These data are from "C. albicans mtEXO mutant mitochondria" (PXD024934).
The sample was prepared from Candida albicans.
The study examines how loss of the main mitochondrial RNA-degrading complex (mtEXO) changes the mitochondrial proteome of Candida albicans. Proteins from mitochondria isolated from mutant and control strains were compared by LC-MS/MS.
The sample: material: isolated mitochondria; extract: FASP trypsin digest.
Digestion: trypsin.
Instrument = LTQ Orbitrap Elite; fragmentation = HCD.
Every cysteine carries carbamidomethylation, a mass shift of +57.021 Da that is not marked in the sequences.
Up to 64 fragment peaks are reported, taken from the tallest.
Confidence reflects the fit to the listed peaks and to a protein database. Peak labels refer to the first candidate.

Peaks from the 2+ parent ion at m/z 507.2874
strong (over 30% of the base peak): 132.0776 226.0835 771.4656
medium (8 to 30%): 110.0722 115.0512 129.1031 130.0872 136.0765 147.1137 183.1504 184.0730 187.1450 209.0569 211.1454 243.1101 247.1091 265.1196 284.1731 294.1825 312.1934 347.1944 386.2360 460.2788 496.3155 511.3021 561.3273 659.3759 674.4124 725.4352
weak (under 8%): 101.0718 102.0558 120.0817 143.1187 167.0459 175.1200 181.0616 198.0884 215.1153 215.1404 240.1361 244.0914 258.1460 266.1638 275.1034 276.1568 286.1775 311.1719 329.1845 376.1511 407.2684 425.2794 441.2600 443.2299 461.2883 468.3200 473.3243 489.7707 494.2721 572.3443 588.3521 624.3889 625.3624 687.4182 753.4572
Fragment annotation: 101.0718 [immonium Q], 102.0558 [immonium E], 129.1031 [y1-H2O], 130.0872 [y1-NH3], 147.1137 [y1], 215.1153 [a2], 226.0835 [b2-NH3], 243.1101 [b2], 258.1460 [y2-H2O], 276.1568 [y2], 286.1775 [int. TLA], 294.1825 [int. PLT-H2O], 312.1934 [int. PLT], 329.1845 [y3-H2O], 347.1944 [y3], 386.2360 [y7++], 425.2794 [int. PLTL], 441.2600 [y8-H2O++], 460.2788 [y4], 496.3155 [int. PLTLA], 561.3273 [y5], 625.3624 [int. PLTLAE], 674.4124 [y6], 753.4572 [y7-H2O], 771.4656 [y7]
Assignment: NQPLTLAEK - 0.99
Modified residues: none
Theoretical neutral mass: 1012.5553 Da
Precursor mass error: +4.9 ppm
Backbone bonds with an ion: 7 of 8
Species: Candida albicans
Neutral mass: 1012.560 Da